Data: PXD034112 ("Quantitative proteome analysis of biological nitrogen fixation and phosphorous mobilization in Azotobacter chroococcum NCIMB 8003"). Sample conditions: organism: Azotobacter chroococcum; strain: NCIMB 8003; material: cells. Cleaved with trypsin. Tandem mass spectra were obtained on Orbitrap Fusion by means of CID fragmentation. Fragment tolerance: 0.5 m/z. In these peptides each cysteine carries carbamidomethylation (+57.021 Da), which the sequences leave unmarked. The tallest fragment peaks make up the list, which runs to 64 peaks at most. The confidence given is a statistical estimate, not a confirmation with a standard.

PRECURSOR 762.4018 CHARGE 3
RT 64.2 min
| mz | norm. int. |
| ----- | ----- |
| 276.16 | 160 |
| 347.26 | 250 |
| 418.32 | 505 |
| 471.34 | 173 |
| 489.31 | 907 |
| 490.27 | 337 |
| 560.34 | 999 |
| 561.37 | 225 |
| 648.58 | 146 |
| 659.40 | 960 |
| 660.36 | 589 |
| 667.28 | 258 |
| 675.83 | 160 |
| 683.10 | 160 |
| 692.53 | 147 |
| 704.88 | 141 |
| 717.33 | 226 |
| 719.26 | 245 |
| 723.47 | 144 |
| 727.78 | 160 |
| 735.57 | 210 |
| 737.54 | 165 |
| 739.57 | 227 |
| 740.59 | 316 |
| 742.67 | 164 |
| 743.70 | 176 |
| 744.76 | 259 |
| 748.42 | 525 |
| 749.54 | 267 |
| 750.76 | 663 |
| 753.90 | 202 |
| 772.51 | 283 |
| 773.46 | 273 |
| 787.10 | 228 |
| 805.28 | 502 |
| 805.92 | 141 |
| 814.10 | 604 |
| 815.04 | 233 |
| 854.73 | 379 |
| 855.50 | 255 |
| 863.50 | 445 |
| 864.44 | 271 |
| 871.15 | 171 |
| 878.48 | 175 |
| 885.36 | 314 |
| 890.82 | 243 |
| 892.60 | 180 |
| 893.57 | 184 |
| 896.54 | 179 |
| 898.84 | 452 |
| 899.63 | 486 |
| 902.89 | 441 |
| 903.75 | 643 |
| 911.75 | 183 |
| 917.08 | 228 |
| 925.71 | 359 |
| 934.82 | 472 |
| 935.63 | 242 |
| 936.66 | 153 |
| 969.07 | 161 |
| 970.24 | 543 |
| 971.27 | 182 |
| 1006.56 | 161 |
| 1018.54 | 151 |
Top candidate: YSVMPDRIETGTYLVAAAATR
ID confidence: confident, 99%
Monoisotopic mass: 2284.1522 Da; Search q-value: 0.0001; Measured neutral mass: 2284.184 Da
Interpreted peaks:
ion	m/z
y2	276.16
y3	347.26
y4	418.32
y5-H2O	471.34
y5	489.31
y5 iso1	490.27
y6	560.34
y6 iso1	561.37
y7	659.40
b12²⁺	675.83
y14²⁺	719.26
y8	772.51
b14²⁺	814.10
y16²⁺	854.73
b15²⁺	863.50
b16²⁺	898.84
y17²⁺	902.89
b17²⁺	934.82
b18²⁺	970.24